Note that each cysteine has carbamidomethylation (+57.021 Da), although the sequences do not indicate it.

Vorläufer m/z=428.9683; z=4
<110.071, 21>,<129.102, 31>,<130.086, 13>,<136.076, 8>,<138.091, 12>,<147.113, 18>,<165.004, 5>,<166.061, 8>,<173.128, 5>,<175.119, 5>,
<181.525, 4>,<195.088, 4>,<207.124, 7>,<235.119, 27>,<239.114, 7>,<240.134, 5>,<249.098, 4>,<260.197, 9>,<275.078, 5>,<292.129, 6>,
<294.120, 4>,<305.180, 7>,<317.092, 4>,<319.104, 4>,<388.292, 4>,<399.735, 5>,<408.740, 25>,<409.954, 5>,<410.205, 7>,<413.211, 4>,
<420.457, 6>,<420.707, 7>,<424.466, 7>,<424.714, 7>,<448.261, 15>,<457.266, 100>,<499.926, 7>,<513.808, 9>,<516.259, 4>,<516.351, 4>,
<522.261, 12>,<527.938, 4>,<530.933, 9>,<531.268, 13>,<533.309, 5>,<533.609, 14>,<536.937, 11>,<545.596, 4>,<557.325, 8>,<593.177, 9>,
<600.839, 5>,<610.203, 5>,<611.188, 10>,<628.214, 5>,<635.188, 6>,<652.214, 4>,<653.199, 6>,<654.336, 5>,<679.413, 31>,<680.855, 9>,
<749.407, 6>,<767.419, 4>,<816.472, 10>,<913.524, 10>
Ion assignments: 147.113 = y1 +K; 260.197 = y2 +L; 388.292 = y3 +K; 516.351 = y4 +Q; 679.413 = y5 +Y; 816.472 = y6 +H; 408.740 = y6 2+; 913.524 = y7 +P; 457.266 = y7 2+; 305.180 = y7 3+; 513.808 = y8 2+ +L; 557.325 = y9 2+ +S; 600.839 = y10 2+ +S; 680.855 = y11 2+ +C; 499.926 = y12 3+ +H; 533.609 = y13 3+ +T; 129.102 = y1-H2O; 130.086 = y1-NH3; 424.466 = precursor-H2O 4+; 424.714 = precursor-NH3 4+; 207.124 = internal PH-CO; 235.119 = internal PH; 239.114 = internal TH; 292.129 = internal YQ; 533.309 = internal YQKL; 654.336 = internal PHYQK; 767.419 = internal PHYQKL; 110.071 = imm. H; 136.076 = imm. Y
Proposed sequence: NTHCSSLPHYQKLK (0.99)
Calculated mass: 1711.8464 Da
Mass error: -1.4 ppm
Intensity explained: 65%
Bonds covered: 13 of 13
Protein: Matrin-3 (MATR3, P43243)
Protein's organism: Homo sapiens
Precursor neutral mass: 1711.844 Da
Stretches of unproven order: none

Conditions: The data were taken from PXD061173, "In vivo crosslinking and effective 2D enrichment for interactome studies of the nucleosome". The origin of the sample is Homo sapiens. K562 cells crosslinked with 2 mM DSBSO, FASP LysC/trypsin digestion, DBCO magnetic bead affinity enrichment, SEC fractionation; Aurora 25 cm C18 nanoLC, Orbitrap Eclipse with FAIMS, positive-mode DDA Top10 with stepped HCD. Recorded for this sample: strain: K562; material: whole cells; treatment: in vivo crosslinking with DSBSO; dose: 2 mM DSBSO; extract: DBCO bead affinity enrichment of crosslinked peptides, size exclusion fractionation; fraction: SEC fraction 9. Digestion was done with trypsin. Instrument and fragmentation method: Orbitrap Eclipse, HCD.